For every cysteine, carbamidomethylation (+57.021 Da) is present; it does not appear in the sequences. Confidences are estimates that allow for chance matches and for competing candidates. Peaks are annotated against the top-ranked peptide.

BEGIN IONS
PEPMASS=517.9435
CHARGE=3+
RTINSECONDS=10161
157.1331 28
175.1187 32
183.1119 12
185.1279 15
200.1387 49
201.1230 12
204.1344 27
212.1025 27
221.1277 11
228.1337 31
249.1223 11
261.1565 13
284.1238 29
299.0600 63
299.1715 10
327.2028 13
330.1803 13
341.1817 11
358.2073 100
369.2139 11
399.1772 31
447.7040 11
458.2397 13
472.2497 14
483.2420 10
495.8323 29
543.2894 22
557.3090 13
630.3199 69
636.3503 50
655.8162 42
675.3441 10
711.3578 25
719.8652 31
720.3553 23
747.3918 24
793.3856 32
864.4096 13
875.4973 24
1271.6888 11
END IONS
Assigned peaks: a2 200.1387, b2 228.1337, y2 261.1565, b3 327.2028, y3-NH3 341.1817, y3 358.2073, y4 472.2497, y5 543.2894, b5-H2O 557.3090, y6 630.3199, y7 793.3856, y8 864.4096
Suggested sequence: NLVTFLAYSANPNK, 0.99
Explained intensity: 37%
Source protein: Probable cytochrome c1 (PA4429, Q9HVY6)
Location: 214-227
Protein's organism: Pseudomonas aeruginosa
Stretches of unproven order: N1-L2, T4-L6, N13-K14

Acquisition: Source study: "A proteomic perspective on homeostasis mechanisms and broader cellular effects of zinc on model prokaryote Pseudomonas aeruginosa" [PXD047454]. Taxonomy: Pseudomonas aeruginosa PAO1. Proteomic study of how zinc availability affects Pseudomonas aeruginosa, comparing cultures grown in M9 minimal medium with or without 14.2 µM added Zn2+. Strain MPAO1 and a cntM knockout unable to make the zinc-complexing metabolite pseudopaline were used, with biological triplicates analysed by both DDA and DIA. Recorded for this sample: material: cells; medium: M9 minimal medium; time: 16 h (mid-log phase). Cleavage enzyme: trypsin. Instrument = Q Exactive.